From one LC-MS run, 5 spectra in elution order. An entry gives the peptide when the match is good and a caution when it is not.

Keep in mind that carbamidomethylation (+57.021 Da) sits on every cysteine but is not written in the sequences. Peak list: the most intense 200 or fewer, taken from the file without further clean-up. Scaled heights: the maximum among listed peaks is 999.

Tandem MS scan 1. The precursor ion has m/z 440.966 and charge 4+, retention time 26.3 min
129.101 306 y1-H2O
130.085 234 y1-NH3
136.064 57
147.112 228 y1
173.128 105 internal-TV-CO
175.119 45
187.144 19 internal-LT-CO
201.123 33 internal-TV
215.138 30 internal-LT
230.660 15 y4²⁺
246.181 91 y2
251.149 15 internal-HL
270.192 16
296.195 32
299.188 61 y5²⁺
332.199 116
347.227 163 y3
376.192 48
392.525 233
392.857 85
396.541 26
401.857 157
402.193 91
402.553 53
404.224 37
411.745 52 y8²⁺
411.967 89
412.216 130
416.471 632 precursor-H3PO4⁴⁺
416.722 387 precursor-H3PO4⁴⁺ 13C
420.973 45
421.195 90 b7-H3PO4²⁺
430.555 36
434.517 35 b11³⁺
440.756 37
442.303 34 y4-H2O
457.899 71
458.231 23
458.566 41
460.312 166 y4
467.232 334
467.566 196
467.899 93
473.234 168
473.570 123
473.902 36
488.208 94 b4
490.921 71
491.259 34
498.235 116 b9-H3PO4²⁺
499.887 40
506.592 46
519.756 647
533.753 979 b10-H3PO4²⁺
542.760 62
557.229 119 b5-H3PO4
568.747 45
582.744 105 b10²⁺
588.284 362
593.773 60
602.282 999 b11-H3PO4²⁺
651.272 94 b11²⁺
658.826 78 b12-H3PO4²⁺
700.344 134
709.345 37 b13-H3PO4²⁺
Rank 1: SREDS[Phospho]QRPGAHLTVK
Reliability: high, 95%
Also possible: none
Molecular formula: C69H118N25O27P; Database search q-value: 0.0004

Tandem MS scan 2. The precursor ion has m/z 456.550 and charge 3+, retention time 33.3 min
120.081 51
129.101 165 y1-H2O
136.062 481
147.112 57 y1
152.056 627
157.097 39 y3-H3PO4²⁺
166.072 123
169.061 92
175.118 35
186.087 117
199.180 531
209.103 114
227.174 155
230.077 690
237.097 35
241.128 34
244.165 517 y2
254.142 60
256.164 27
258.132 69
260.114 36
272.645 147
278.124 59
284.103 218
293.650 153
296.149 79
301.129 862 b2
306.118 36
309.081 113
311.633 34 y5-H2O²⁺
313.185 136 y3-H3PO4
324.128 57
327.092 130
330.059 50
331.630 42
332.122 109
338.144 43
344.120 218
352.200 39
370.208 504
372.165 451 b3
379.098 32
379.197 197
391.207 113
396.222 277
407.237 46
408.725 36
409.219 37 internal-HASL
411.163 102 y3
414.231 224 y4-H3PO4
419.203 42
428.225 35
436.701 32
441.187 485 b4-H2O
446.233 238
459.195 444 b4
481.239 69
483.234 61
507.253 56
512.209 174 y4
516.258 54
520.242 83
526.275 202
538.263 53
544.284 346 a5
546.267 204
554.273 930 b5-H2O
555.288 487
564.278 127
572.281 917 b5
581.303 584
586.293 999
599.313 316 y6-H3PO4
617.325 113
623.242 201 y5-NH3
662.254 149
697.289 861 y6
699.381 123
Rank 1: YHASLVGQTS[Phospho]PK
Reliability: very high, 99%
Also possible: none
Molecular formula: C57H91N16O21P; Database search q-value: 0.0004; Protein's organism: Homo sapiens

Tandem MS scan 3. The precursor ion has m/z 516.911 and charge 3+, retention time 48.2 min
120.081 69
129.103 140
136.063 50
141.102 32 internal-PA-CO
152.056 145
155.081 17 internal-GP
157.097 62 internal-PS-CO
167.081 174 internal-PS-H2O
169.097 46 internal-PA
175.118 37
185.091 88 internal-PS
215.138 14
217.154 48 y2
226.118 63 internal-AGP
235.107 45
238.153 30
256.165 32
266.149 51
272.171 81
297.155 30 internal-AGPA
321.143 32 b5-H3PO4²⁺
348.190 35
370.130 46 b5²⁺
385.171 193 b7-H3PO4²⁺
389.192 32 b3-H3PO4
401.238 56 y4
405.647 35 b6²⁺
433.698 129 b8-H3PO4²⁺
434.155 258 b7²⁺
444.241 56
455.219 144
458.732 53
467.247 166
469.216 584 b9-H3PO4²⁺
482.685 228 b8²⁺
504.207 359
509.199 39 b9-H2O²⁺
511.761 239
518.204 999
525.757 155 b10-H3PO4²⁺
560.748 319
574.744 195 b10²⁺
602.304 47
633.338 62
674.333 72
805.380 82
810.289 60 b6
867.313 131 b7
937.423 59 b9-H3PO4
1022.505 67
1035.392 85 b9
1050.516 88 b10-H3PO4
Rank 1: RYS[Phospho]DHAGPAIPSVV
Reliability: very high, 99%
Also possible: none
Molecular formula: C65H102N19O23P; Protein's organism: Homo sapiens

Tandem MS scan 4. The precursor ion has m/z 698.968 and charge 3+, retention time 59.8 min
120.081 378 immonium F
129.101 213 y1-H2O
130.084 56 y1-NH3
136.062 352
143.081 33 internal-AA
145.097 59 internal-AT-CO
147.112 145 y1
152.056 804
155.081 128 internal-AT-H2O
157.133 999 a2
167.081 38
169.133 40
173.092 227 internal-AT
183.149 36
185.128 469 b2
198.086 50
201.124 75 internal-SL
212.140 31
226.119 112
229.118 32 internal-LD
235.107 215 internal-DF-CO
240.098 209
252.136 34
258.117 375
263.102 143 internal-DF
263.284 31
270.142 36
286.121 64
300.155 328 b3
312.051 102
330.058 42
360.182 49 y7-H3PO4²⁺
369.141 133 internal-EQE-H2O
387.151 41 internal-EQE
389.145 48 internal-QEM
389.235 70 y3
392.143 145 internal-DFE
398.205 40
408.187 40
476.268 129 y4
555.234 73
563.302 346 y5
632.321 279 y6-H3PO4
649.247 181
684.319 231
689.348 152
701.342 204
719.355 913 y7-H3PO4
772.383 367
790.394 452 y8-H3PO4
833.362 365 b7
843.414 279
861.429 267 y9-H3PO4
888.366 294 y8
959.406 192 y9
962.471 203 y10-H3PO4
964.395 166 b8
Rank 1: ALDFEQEMATAASS[Phospho]SSLEK
Reliability: high, 90%
Also possible: ALDFEQEMATAAS[Phospho]SSSLEK (very low, 10%)
Molecular formula: C84H136N21O37PS

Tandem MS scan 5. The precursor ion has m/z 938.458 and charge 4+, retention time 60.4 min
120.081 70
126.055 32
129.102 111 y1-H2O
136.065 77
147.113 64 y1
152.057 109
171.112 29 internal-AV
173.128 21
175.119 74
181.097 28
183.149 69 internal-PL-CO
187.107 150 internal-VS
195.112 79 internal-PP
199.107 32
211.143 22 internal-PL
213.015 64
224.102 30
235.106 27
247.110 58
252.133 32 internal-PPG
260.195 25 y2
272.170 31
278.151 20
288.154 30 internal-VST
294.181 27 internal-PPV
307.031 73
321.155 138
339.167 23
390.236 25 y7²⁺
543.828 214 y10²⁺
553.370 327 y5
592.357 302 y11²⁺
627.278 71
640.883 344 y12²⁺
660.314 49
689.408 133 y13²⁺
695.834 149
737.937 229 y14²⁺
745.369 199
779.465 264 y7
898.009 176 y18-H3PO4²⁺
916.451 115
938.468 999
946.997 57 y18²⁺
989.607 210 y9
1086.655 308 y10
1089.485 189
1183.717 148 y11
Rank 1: KPSKYPLCSADAAVSTT[Phospho]PPGS[Phospho]PPPPPPLPEPPVLK via the M+1 peak
Reliability: very low, 30%
Also possible: KPSKYPLCSADAAVS[Phospho]TTPPGS[Phospho]PPPPPPLPEPPVLK via the M+1 peak (very low, 20%); KPSKY[Phospho]PLCSADAAVSTTPPGS[Phospho]PPPPPPLPEPPVLK via the M+1 peak (very low, 10%); KPSKYPLCS[Phospho]ADAAVSTTPPGS[Phospho]PPPPPPLPEPPVLK via the M+1 peak (very low, 10%)

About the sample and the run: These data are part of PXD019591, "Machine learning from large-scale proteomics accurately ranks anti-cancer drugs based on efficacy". Sampled organism(s): Homo sapiens. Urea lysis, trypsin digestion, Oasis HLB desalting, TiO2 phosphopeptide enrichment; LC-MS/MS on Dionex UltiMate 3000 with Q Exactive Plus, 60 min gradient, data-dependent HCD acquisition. Conditions of this sample: material: cancer cell line. The protease here was trypsin. Mass spectrometer used: Q Exactive Plus.